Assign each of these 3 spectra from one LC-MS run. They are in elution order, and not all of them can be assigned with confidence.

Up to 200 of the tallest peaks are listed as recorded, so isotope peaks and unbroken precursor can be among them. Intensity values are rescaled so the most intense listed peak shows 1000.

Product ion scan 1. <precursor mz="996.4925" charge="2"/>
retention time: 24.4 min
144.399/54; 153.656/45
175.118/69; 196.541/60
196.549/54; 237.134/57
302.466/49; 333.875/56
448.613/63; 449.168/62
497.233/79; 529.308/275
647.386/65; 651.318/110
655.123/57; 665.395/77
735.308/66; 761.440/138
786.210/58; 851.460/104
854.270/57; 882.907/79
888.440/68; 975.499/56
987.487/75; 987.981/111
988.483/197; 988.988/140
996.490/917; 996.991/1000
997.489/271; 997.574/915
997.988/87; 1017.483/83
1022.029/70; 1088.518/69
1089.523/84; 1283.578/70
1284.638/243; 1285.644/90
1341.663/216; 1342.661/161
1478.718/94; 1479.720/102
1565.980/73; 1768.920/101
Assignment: KVN(deam)GNHGPVAETEEPVTGR
Conf.: highly likely
Competing matches: KVNGN(deam)HGPVAETEEPVTGR [less likely]
Ion assignments, taking the likeliest candidate: prec^2 13C (996.99) | prec^2 (996.49) | y5 (529.31) | prec^2 13C2 (997.49) | y12 (1284.64) | y13 (1341.66) | prec-17^2 13C (988.48) | y13 13C (1342.66) | prec-17^2 13C2 (988.99) | prec-17^2 (987.98) | b6 (651.32) | y14 13C (1479.72) | y14 (1478.72) | y12 13C (1285.64) | prec^2 13C3 (997.99) | y10 13C (1089.52) | y9 (1017.48) | y17^2 (882.91) | b5-17 (497.23) | prec-18^2 (987.49) | y1 (175.12) | y10 (1088.52) | y8 (888.44) | b10 (975.50)

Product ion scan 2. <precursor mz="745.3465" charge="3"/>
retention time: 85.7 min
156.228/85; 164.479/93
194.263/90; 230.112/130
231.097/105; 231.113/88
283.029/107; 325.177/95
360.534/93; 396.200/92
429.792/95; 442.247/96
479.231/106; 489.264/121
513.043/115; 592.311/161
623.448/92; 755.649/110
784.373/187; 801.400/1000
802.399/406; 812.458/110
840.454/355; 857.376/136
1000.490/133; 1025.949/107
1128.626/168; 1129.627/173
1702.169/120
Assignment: LDHNTEFFTEAQPFNGRPN
Conf.: about even
Ion assignments: y7 (801.40) | y7 13C (802.40) | y7-17 (784.37) | b7 (857.38) | y9 (1000.49) | y2 (230.11)

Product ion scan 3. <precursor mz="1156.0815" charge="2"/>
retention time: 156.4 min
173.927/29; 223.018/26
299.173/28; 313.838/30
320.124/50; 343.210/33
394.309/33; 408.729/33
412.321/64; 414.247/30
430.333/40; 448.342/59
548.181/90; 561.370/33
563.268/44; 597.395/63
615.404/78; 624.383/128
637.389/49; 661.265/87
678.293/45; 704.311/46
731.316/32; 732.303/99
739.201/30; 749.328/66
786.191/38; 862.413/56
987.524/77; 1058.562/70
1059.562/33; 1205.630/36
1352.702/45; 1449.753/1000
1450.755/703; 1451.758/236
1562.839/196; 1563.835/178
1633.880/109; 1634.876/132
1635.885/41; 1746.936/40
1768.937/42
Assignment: N(deam)GFMNLALPFFAFSEPIAAPR
Conf.: more likely than not
Ion assignments: y13 (1449.75) | y13 13C (1450.76) | y13 13C2 (1451.76) | y14 (1562.84) | y14 13C (1563.84) | y15 13C (1634.88) | y6 (624.38) | y15 (1633.88) | b7-17 (732.30) | b5-17 (548.18) | b6-17 (661.27) | y9 (987.52) | y10 (1058.56) | b7 (749.33) | b8 (862.41) | b3 (320.12) | b6 (678.29) | y12 (1352.70) | y15 13C2 (1635.89) | y11 (1205.63) | y10 13C (1059.56) | y3 (343.21) | b7-18 (731.32) | y4 (414.25) | internal NLA (299.17)

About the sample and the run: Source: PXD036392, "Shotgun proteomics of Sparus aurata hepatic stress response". The specimen is from Sparus aurata. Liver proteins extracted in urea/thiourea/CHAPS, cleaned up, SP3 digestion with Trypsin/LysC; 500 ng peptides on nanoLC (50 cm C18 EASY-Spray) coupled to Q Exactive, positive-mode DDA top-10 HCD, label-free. Enzyme used for proteolysis: trypsin. The data come from Q Exactive.